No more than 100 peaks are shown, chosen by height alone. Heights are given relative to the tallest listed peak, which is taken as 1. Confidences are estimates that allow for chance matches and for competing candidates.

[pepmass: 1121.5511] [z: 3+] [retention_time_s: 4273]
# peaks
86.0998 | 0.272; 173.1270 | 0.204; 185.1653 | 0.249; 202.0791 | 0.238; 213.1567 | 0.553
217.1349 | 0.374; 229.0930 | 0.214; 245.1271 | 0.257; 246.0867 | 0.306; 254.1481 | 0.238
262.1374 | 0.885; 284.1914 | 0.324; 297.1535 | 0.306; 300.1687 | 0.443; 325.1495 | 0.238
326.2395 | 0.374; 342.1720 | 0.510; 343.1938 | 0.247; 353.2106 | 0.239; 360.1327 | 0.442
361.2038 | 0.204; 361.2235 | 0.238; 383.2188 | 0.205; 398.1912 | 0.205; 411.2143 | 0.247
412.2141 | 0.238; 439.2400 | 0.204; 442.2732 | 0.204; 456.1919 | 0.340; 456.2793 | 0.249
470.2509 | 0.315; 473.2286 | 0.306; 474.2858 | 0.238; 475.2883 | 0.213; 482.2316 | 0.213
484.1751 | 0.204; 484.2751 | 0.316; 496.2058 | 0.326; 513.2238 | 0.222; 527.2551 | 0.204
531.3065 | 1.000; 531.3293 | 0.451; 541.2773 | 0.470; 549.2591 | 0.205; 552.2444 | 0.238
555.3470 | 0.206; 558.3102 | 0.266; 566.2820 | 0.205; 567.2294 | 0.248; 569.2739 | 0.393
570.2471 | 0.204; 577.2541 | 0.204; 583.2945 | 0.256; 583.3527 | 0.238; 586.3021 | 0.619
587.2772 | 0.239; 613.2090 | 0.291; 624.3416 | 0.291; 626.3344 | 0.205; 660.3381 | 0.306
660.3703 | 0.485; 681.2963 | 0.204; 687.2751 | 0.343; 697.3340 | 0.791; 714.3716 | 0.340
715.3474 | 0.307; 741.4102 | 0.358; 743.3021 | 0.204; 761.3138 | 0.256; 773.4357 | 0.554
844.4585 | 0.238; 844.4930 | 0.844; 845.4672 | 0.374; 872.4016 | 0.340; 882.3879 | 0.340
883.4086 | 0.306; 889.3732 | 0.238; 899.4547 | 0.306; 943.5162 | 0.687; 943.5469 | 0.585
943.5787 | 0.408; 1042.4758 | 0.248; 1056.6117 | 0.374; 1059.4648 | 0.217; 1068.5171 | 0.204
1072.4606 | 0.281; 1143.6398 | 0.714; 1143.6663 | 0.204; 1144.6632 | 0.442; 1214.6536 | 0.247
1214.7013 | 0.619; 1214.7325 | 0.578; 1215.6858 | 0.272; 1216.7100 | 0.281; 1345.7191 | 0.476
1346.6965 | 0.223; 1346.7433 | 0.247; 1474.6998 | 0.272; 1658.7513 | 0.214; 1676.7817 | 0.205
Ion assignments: 262.1374 -> y2, 361.2038 -> y3, 474.2858 -> y4, 531.3065 -> y5, 773.4357 -> y7, 844.4930 -> y8, 943.5469 -> y9, 1056.6117 -> y10, 1143.6663 -> y11, 1214.7013 -> y12, 1345.7191 -> y13, 844.4585 -> y16^2, 245.1271 -> b2, 586.3021 -> b5, 714.3716 -> b6, 899.4547 -> b8, 1059.4648 -> b9, 1474.6998 -> b13, 343.1938 -> y3-18, 456.2793 -> y4-18, 456.1919 -> b4-17, 569.2739 -> b5-17, 697.3340 -> b6-17, 1658.7513 -> b15-17, 217.1349 -> a2, 360.1327 -> int MNN
Ranked matches:
* LMNNLQGQC[Carbamidomethyl]TSNINSITQMASIVALEGLVDK (99%)
PTMs: carbamidomethylation on C9
Molecular formula: C140H240N40O49S3
Precursor error: -10.9 ppm
Cleavages seen: 18 of 30
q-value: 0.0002
Protein's organism: Helicobacter pylori
Observed mass: 3361.631 Da
Residues whose order the peaks leave open: L1-M2, N3-L5, G7-Q8, T10-I13, N14-S15, I16-Q18, L25-E26, D30-K31

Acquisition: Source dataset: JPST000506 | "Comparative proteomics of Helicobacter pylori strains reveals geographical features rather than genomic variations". Sample details: organism: Helicobacter pylori. Digestion of the proteins employed trypsin.